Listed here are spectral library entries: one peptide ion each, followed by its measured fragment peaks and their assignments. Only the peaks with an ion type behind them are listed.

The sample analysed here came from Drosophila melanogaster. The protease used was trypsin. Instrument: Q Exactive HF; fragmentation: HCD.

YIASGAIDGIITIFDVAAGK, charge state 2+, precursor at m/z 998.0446
moz: 120.0808, y: 63, label: Imm-F
moz: 129.1021, y: 55, label: y1-H2O
moz: 136.0753, y: 97, label: Imm-Y
moz: 147.1132, y: 32, label: y1
moz: 159.0762, y: 12, label: internal AS
moz: 204.1351, y: 29, label: y2
moz: 215.1394, y: 10, label: internal IT
moz: 216.0984, y: 30, label: internal ASG
moz: 249.1591, y: 100, label: a2
moz: 259.1393, y: 11, label: b2-H2O
moz: 275.1716, y: 25, label: y3
moz: 277.1555, y: 54, label: b2
moz: 287.1359, y: 30, label: internal ASGA
moz: 329.1826, y: 11, label: y4-NH3
moz: 346.2085, y: 32, label: y4
moz: 348.1931, y: 11, label: b3
moz: 445.2747, y: 28, label: y5
moz: 560.3049, y: 11, label: y6
moz: 563.2793, y: 11, label: b6
moz: 707.3658, y: 33, label: y7
moz: 820.4429, y: 9, label: y8
moz: 921.4890, y: 28, label: y9
moz: 1034.5798, y: 39, label: y10
moz: 1204.6884, y: 9, label: y12
moz: 1205.6877, y: 14, label: y12 iso1
moz: 1319.7085, y: 29, label: y13
Estimated confidence: 99%

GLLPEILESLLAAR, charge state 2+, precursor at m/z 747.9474
moz: 143.1176, y: 31, label: a2
moz: 171.1122, y: 44, label: b2
moz: 175.1187, y: 30, label: y1
moz: 284.1967, y: 12, label: b3
moz: 317.1913, y: 9, label: y3
moz: 340.1863, y: 48, label: internal LPE
moz: 430.2752, y: 12, label: y4
moz: 543.3626, y: 11, label: y5
moz: 606.3515, y: 39, label: y11 2+
moz: 630.3926, y: 52, label: y6
moz: 759.4360, y: 58, label: y7
moz: 872.5148, y: 71, label: y8
moz: 985.6025, y: 48, label: y9
moz: 1211.6953, y: 100, label: y11
Estimated confidence: 99%

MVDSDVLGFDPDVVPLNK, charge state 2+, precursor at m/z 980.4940
moz: 104.0533, y: 9, label: Imm-M
moz: 120.0810, y: 12, label: Imm-F
moz: 129.1024, y: 17, label: y1-H2O
moz: 147.1128, y: 6, label: y1
moz: 183.1493, y: 5, label: internal PL-CO
moz: 203.1213, y: 23, label: a2
moz: 211.1441, y: 5, label: internal PL
moz: 213.0871, y: 5, label: internal DP
moz: 228.1343, y: 6, label: internal LN
moz: 231.1162, y: 14, label: b2
moz: 261.1558, y: 22, label: y2
moz: 300.0828, y: 5, label: internal DSD-H2O
moz: 302.1348, y: 7, label: internal VDS
moz: 312.1551, y: 8, label: internal PDV
moz: 318.0930, y: 11, label: internal DSD
moz: 325.1870, y: 10, label: internal PLN
moz: 346.1429, y: 10, label: b3
moz: 374.2411, y: 5, label: y3
moz: 411.2246, y: 5, label: internal PDVV
moz: 417.1615, y: 18, label: internal VDSD
moz: 454.2682, y: 6, label: y4-NH3
moz: 471.2928, y: 100, label: y4
moz: 548.2023, y: 19, label: b5
moz: 570.3623, y: 12, label: y5
moz: 647.2692, y: 6, label: b6
moz: 881.5103, y: 20, label: y8
moz: 996.5353, y: 5, label: y9
moz: 1200.6273, y: 11, label: y11
moz: 1313.7097, y: 7, label: y12
Estimated confidence: 99%